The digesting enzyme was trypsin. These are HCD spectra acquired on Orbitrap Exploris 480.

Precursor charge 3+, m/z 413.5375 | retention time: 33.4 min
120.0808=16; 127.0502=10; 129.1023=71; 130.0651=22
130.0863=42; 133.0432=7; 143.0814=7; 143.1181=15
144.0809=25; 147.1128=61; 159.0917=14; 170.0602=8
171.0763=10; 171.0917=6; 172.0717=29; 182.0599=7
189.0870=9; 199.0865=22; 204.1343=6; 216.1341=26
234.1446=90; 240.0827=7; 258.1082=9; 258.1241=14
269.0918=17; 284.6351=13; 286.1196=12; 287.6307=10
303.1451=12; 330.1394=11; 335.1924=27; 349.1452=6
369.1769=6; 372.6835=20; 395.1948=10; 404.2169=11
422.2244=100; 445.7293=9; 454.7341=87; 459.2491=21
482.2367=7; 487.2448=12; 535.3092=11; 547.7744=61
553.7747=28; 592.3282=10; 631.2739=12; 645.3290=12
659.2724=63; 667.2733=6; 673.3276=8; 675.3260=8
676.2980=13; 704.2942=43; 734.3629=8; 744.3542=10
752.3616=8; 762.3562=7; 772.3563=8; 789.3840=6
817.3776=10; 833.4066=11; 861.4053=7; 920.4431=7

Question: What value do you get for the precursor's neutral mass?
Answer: Using (m/z − 1.00728) × 3, the mass is 1237.591 Da.

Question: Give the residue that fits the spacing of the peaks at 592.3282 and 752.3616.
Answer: The residue mass of cysteine (C) with carbamidomethylation is 160.0306, which matches the gap of 160.0334.

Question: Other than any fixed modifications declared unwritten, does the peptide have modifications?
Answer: The answer is yes: carbamidomethylation on the N-terminus and carbamidomethylation on C4.

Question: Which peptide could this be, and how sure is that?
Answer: [+57.0215]-SWRC[+57.0215]GISTSK
Certainty: probable

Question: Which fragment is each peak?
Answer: 147.1128 y1 | 234.1446 y2 | 335.1924 y3 | 422.2244 y4 | 535.3092 y5 | 592.3282 y6 | 752.3616 y7 | 454.7341 y8^2 | 547.7744 y9^2 | 487.2448 b3 | 704.2942 b5 | 817.3776 b6 | 129.1023 y1-18 | 130.0863 y1-17 | 216.1341 y2-18 | 404.2169 y4-18 | 445.7293 y8-18^2 | 303.1451 a2 | 459.2491 a3 | 676.2980 a5 | 789.3840 a6 | 171.0763 int(ST-18) | 189.0870 int(ST) | 133.0432 imm. C(cam)